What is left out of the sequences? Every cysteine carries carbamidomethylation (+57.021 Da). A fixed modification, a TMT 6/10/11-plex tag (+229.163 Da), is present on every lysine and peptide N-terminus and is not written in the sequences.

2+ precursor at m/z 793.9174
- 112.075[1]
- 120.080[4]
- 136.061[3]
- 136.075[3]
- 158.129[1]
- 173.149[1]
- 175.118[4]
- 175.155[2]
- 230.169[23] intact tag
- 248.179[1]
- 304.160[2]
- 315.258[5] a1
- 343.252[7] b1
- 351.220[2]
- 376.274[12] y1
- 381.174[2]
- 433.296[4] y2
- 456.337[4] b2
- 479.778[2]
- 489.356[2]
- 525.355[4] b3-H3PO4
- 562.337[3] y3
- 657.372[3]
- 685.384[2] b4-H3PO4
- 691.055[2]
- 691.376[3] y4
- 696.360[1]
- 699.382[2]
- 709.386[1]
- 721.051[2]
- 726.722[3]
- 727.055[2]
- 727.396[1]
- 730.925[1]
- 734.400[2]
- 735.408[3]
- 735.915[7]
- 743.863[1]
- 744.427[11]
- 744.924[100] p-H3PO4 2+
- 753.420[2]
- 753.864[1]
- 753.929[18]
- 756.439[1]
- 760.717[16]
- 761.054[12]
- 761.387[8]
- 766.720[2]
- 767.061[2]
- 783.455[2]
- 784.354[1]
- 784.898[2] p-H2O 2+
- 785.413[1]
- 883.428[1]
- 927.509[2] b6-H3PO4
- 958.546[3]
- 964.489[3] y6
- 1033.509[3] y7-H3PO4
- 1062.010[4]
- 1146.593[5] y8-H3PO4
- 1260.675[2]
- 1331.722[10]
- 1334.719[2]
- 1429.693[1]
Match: ILS(+79.97)CIEEGK, 99%
Modifications: phosphorylation on S3; Chemical formula: C60[13C]8H118N13[15N]2O23PS; Theoretical neutral mass: 1585.8192 Da; Mass error: +0.6 ppm; Explained intensity: 53%; Bonds covered: 7 of 8; Protein match: Membrane associated methyl-accepting chemotaxis protein with HAMP domain (CA_C3352, Q97DW8); Position in protein: 505-513; Organism: Clostridium acetobutylicum; Measured neutral mass: 1585.820 Da

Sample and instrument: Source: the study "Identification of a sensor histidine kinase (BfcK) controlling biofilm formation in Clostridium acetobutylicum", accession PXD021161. Species of origin: Clostridium acetobutylicum. Cells ground in liquid nitrogen, lysed in urea, trypsin digested, TMT labelled, high-pH reverse-phase fractionation, IMAC phosphopeptide enrichment, LC-MS/MS on Q Exactive. Recorded for this sample: medium: P2 fermentation medium. Proteins were subjected to digestion with trypsin. MS instrument: Q Exactive | fragmentation: HCD.